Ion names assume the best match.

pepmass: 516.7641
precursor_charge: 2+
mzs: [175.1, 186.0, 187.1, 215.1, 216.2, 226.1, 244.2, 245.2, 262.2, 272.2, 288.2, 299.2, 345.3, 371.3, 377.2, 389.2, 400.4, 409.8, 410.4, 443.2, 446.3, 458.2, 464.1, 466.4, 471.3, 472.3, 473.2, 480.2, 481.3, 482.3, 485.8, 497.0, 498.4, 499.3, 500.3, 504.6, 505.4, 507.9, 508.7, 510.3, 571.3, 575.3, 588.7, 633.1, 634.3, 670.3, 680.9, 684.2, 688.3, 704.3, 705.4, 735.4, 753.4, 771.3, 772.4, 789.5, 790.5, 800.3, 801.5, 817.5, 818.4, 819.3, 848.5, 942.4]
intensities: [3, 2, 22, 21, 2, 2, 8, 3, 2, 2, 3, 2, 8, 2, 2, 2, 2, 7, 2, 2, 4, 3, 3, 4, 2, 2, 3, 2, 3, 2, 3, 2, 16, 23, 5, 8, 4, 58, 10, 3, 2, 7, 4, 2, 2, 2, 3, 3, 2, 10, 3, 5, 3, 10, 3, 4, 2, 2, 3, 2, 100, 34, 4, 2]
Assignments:
244.2	y2 +PK
345.3	y3 +T
446.3	y4 +T
575.3	y5 +E
288.2	y5^2+
704.3	y6 +E
818.4	y7 +N
409.8	y7^2+
466.4	y8^2+ +L
215.1	b2 +TL
458.2	b4 +NE
688.3	b6 +ET
789.5	b7 +T
670.3	b6-18
771.3	b7-18
187.1	a2
507.9	parent-18^2+
705.4	y6 isotope
790.5	b7 isotope
819.3	y7 isotope
Best hit: TLNEETTPK 0.99
PTMs: none | Share of listed intensity explained: 66% | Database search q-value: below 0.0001 | Precursor neutral mass: 1031.514 Da | Order not fixed by the main ion series: P8-K9

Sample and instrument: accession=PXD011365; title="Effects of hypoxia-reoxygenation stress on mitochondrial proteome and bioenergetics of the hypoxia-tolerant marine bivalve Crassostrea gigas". Sample source (organism): Magallana gigas. Recorded for this sample: material: gill mitochondria; extract: phosphoprotein-enriched mitochondrial proteins. Proteolysis: trypsin. Expect fragment mass errors of up to 0.5 m/z.